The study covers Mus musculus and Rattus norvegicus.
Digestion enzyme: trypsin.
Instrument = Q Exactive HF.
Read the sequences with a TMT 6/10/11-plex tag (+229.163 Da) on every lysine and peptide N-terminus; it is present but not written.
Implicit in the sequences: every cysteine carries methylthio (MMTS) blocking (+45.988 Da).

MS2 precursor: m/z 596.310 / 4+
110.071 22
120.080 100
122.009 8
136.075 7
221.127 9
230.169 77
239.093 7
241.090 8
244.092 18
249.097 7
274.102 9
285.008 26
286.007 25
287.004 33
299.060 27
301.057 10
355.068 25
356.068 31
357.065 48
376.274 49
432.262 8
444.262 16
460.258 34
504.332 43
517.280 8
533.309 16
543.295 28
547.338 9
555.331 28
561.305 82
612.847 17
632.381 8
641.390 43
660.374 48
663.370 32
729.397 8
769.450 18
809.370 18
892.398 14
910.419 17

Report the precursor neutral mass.
The expression (m/z − 1.00728) × 4 evaluates to 2381.211 Da.

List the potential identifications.
TETVCTFTDGALVQHQK
Conf.: 0.99
Competing matches: none

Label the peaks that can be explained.
| m/z | ion |
|---|---|
| 110.07 | Imm-H |
| 120.08 | Imm-F |
| 230.17 | whole tag |
| 244.09 | DGA internal |
| 274.10 | TDG internal |
| 376.27 | y1 |
| 432.26 | a2 |
| 460.26 | b2 |
| 504.33 | y2 |
| 533.31 | a3 |
| 543.30 | b3-18 |
| 555.33 | y8^2 |
| 561.31 | b3 |
| 612.85 | y9^2 |
| 632.38 | a4 |
| 641.39 | y3 |
| 660.37 | b4 |
| 663.37 | y10^2 |
| 769.45 | y4 |
| 809.37 | b5 |
| 892.40 | b6-18 |
| 910.42 | b6 |

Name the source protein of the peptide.
Fatty acid-binding protein 5 (Fabp5, P55053, Rattus norvegicus), residues 83 to 99.

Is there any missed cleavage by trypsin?
It has none.

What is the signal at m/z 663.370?
The peak at m/z 663.370 belongs to y10^2, i.e. the last 10 residues (TDGALVQHQK), charge 2+.

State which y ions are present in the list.
y1, y2, y3, y4, y8, y9 and y10.